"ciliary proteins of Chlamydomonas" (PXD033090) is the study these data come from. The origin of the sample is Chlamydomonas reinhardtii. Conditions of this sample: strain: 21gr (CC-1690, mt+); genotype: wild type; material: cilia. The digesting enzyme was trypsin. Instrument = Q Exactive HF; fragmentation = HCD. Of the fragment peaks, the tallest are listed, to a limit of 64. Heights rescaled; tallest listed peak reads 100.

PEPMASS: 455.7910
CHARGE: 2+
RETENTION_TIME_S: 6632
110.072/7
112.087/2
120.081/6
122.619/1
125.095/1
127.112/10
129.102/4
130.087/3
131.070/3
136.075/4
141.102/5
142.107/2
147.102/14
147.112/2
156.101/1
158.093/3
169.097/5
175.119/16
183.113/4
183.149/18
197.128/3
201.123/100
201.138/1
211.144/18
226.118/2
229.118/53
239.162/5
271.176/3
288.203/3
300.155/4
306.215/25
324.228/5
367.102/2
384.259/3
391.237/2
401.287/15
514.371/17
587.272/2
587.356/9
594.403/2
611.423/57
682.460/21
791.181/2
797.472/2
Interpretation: DLAPLLLR
How sure: 99%
Modified residues: none
Elemental formula: C42H75N11O11
Matched intensity: 80%
Neutral mass: 909.567 Da
Order taken from the database: D1-L2
Fragment assignments: y1 (175.119); y2 (288.203); y3 (401.287); y4 (514.371); y5 (611.423); y5++ (306.215); y6 (682.460); b2 (229.118); b3 (300.155); y1-NH3 (158.093); y2-NH3 (271.176); y3-NH3 (384.259); y5-NH3 (594.403); a2 (201.123); internal-AP-CO (141.102); internal-AP (169.097); internal-PL-CO (183.149); internal-PL (211.144); internal-PLL (324.228); imm R-NH3 (112.087)